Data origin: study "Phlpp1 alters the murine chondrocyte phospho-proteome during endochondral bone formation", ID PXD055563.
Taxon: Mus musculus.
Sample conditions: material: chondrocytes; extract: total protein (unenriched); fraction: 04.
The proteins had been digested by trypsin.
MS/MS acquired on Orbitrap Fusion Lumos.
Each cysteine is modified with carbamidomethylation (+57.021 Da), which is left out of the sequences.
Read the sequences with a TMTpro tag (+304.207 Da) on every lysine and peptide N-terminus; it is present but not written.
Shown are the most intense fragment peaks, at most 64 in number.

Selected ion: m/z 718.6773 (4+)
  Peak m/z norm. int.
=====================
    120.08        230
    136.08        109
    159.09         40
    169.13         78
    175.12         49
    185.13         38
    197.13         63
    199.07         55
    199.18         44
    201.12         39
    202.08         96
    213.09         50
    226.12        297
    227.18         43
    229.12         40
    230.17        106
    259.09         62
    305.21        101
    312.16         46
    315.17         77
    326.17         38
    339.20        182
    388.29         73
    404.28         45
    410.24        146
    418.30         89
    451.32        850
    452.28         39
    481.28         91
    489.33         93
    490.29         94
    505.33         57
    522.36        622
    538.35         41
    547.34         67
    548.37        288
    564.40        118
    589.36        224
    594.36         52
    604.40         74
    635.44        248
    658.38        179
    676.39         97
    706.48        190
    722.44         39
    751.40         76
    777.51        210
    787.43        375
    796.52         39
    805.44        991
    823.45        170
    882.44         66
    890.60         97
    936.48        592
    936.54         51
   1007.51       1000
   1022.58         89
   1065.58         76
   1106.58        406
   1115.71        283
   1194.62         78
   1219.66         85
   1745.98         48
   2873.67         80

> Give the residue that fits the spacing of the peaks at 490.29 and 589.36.
The residue mass of valine (V) is 99.07, which matches the gap of 99.07.

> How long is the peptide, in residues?
22 residues in total.

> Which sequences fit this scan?
GQVSEMAVLLIDPVPQIAALAK
Estimated confidence: 99%
Other possibilities: none found

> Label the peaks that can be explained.
451.32 → y1
522.36 → y2
635.44 → y3
706.48 → y4
777.51 → y5
890.60 → y6
1115.71 → y8
490.29 → b2
589.36 → b3
676.39 → b4
805.44 → b5
936.48 → b6
1007.51 → b7
1106.58 → b8
1219.66 → b9
505.33 → y2-NH3
658.38 → b4-H2O
787.43 → b5-H2O
169.13 → PV-CO internal
185.13 → IA internal
197.13 → PV internal
199.18 → LL-CO internal
201.12 → ID-CO internal
213.09 → DP internal
226.12 → PQ internal
227.18 → LL internal
229.12 → ID internal
312.16 → DPV internal
315.17 → QVS internal
326.17 → IDP internal
339.20 → PQI internal
410.24 → PQIA internal
481.28 → PQIAA internal
594.36 → PQIAAL internal
305.21 → cleaved tag

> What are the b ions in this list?
b2, b3, b4, b5, b6, b7, b8 and b9.

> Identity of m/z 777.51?
The signal at m/z 777.51 corresponds to y5, namely the last 5 residues (AALAK), charge 1+.

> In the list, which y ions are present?
y1, y2, y3, y4, y5, y6 and y8.

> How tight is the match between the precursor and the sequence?
Taking 718.6773 as the calculated m/z, the error equals 0.0 ppm.